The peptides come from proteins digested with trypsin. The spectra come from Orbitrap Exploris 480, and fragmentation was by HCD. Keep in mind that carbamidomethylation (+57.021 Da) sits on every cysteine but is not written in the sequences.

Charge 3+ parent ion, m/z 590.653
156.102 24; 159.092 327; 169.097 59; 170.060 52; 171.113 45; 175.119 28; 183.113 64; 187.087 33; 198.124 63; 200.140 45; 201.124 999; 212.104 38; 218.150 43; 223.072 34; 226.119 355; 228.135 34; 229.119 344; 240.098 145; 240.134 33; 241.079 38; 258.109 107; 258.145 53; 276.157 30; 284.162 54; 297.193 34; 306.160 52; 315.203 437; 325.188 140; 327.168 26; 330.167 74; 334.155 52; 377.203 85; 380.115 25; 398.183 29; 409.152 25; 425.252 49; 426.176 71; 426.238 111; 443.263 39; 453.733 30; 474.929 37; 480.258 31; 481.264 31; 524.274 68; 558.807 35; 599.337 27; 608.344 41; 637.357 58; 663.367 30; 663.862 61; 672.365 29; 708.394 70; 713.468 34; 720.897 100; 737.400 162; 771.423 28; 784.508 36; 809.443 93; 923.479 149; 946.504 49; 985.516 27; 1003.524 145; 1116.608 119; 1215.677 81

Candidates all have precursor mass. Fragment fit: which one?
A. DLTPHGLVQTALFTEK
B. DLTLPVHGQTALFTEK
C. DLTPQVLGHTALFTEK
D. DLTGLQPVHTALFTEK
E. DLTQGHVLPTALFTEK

Best fit: C
The number of matched b and y ions is 12 for A, 11 for B, 18 for C, 12 for D and 11 for E.

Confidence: 0.99
Ions assigned:
ion	m/z
y2	276.157
y3	377.203
y4	524.274
y5	637.357
y6	708.394
y7	809.443
y8	946.504
y9	1003.524
y10	1116.608
y10^2	558.807
y11	1215.677
y11^2	608.344
y12^2	672.365
y13^2	720.897
y14^2	771.423
b2	229.119
b3	330.167
b9^2	481.264
y2-18	258.145
y9-18	985.516
y11-18^2	599.337
y12-18^2	663.367
y12-17^2	663.862
a2	201.124
internal LG	171.113
internal PQ-28	198.124
internal PQ	226.119
internal TPQ	327.168
internal TPQV	426.238
Looks chimeric with: VGAPAAGALLALR (2+, m/z 590.36): y1 175.119, b3 228.135, b4 325.188, y7 713.468, y8 784.508